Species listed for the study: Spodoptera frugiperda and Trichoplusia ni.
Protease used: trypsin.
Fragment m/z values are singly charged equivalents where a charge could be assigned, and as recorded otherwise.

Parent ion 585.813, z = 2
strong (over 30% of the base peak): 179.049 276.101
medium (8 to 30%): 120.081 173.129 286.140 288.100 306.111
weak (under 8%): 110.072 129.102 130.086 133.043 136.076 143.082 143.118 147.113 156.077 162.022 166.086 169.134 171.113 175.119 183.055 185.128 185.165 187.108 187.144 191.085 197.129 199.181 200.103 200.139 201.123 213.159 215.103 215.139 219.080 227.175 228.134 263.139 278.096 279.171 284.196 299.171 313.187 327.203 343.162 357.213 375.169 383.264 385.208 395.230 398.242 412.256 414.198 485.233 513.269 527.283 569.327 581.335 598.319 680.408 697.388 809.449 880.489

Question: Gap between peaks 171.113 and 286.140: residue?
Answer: They sit 115.027 apart, and that matches aspartate (D) (residue mass 115.027).

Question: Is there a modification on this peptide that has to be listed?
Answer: Yes, this peptide carries carbamidomethylation on C11.

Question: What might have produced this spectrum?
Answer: VADVQAIVVPC[Carbamidomethyl] [99%]

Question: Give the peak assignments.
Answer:
m/z 276.101: y2
m/z 179.049: y1
m/z 286.140: b3
m/z 414.198: internal ADVQ
m/z 228.134: internal VQ
m/z 697.388: b7
m/z 284.196: internal AIV
m/z 385.208: b4
m/z 313.187: internal QAI
m/z 299.171: internal VQA
m/z 375.169: y3
m/z 412.256: internal VQAI
m/z 171.113: b2
m/z 357.213: a4
m/z 143.118: a2
m/z 513.269: b5
m/z 383.264: internal AIVV
m/z 343.162: internal DVQ
m/z 197.129: internal VP
m/z 187.108: internal DV-CO
m/z 185.128: internal AI
m/z 200.103: internal QA
m/z 215.103: internal DV
m/z 133.043: immonium C(cam)
m/z 169.134: internal VP-CO
m/z 213.159: internal IV
m/z 200.139: internal VQ-CO
m/z 185.165: internal IV-CO

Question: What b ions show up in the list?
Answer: b2, b3, b4, b5 and b7.

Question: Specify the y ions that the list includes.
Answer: y1, y2 and y3.

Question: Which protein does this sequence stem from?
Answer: Bifunctional glutamate/proline--tRNA ligase (LOC118275379, A0A9R0DQN4, Spodoptera frugiperda), residues 1480 to 1490 (not unique: other genes encoding it, 2).